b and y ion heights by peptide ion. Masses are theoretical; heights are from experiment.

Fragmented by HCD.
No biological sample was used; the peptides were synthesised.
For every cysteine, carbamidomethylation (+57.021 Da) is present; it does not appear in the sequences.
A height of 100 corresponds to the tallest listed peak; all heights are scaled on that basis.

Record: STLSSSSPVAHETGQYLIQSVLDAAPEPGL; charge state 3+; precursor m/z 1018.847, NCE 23
189.123 2 y2+
286.176 100 y3+
512.271 31 y5+
583.309 7 y6+
654.346 2 y7+
816.879 2 b16++
873.421 5 b17++
882.457 6 y9+
929.963 5 b18++
993.992 5 b19++
1037.508 3 b20++
1087.042 3 b21++
1143.584 2 b22++
1196.616 2 y12+
1201.098 5 b23++
1236.616 8 b24++
1272.135 14 b25++
1377.185 3 y27++
1385.182 10 b27++
1469.687 2 b15+
1745.834 4 b17+
1858.918 2 b18+

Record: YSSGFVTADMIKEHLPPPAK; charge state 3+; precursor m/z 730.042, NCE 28
147.113 13 y1+
251.103 44 b2+
315.203 10 y3+
395.156 3 b4+
412.255 24 y4+
508.798 2 y9++
509.308 100 y5+
542.225 8 b5+
622.392 11 y6+
630.860 10 y11++
688.374 9 y12++
723.892 16 y13++
774.416 74 y14++
823.950 66 y15++
840.409 3 b15++
888.494 10 y8+
897.485 24 y16++
925.995 41 y17++
969.511 92 y18++
1013.027 46 y19++
1016.589 13 y9+
1260.713 2 y11+
1375.740 2 y12+
1429.667 10 b13+

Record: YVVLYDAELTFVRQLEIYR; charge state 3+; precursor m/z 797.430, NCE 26
175.119 4 y1+
263.139 52 b2+
362.207 26 b3+
475.292 8 b4+
612.348 1 y9++
638.355 2 b5+
662.872 5 y10++
719.414 6 y11++
783.936 7 y12++
819.454 13 y13++
876.968 35 y14++
958.499 93 y15++
1015.041 69 y16++
1064.575 100 y17++
1066.546 2 b9+
1114.110 3 y18++

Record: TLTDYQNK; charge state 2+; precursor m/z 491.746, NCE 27
147.113 2 y1+
215.139 36 b2+
261.156 7 y2+
276.642 1 y4++
316.187 3 b3+
384.680 3 y6++
389.214 3 y3+
431.214 1 b4+
441.222 2 y7++
552.278 15 y4+
594.277 1 b5+
667.305 14 y5+
722.336 1 b6+
768.352 100 y6+
836.378 1 b7+
881.436 2 y7+

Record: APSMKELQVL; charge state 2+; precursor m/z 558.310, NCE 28
132.102 22 y1+
169.097 19 b2+
231.170 43 y2+
256.129 5 b3+
322.657 1 b6++
359.229 3 y3+
379.199 2 b7++
387.170 5 b4+
443.229 46 b8++
472.313 1 y4+
492.763 30 b9++
515.265 5 b5+
522.792 42 y9++
644.307 6 b6+
729.451 7 y6+
757.391 15 b7+
860.491 6 y7+
885.450 100 b8+
947.523 30 y8+
984.518 25 b9+
1044.576 3 y9+

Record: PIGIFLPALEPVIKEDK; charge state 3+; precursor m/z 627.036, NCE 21
147.113 6 y1+
211.144 33 b2+
262.140 7 y2+
268.166 6 b3+
381.250 10 b4+
414.745 29 y7++
479.266 4 y8++
528.318 5 b5+
535.808 6 y9++
619.853 23 y11++
641.402 19 b6+
676.395 10 y12++
749.929 27 y13++
806.471 7 y14++
809.484 25 b15++
809.492 25 b8+
828.483 35 y7+
834.982 100 y15++
891.524 15 y16++
957.525 6 y8+
1051.619 8 b10+
1238.699 9 y11+

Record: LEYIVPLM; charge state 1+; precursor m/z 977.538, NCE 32
150.058 1 y1+
243.134 47 b2+
263.142 9 y2+
360.195 32 y3+
406.197 100 b3+
459.264 7 y4+
519.281 13 b4+
618.350 1 b5+
715.403 1 b6+

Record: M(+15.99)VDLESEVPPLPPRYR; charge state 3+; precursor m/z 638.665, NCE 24
175.119 2 y1+
247.111 18 b2+
344.698 5 y5++
362.138 18 b3+
449.767 2 y7++
475.222 8 b4+
498.293 35 y8++
547.827 12 y9++
604.265 6 b5+
612.348 10 y10++
655.864 59 y11++
688.389 2 y5+
720.386 50 y12++
776.928 33 y13++
834.441 100 y14++
870.437 1 b15++
883.975 9 y15++
898.526 2 y7+

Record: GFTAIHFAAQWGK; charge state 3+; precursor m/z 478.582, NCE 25
147.113 2 y1+
204.134 3 y2+
205.097 12 b2+
306.145 2 b3+
314.166 6 b6++
390.214 6 y3+
404.211 2 y7++
472.741 22 y8++
518.272 3 y4+
529.283 22 y9++
564.801 22 y10++
589.309 7 y5+
615.325 100 y11++
660.346 11 y6+
807.415 14 y7+
944.474 6 y8+
1057.558 1 y9+

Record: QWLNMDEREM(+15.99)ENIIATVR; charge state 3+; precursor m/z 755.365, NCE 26
175.119 14 y1+
315.145 18 b2+
428.229 10 b3+
446.272 25 y4+
559.356 40 y5+
672.440 10 y6+
674.356 14 y11++
738.877 52 y12++
786.483 12 y7+
788.340 3 b6+
796.391 75 y13++
861.911 48 y14++
918.933 91 y15++
975.475 100 y16++
1068.514 14 y17++

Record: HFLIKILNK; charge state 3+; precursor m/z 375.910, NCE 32
147.113 61 y1+
261.156 90 y2+
285.135 100 b2+
374.240 44 y3+
398.219 76 b3+
487.324 23 y4+
511.303 24 b4+
615.419 16 y5+

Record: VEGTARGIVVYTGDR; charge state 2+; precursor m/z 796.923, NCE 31
175.119 62 y1+
229.118 7 b2+
448.215 8 y4+
611.278 5 y5+
614.326 6 b6+
682.868 100 y13++
710.347 10 y6+
809.415 12 y7+
883.500 9 b9+
979.521 21 y9+
982.568 15 b10+
1145.631 8 b11+
1418.727 33 b14+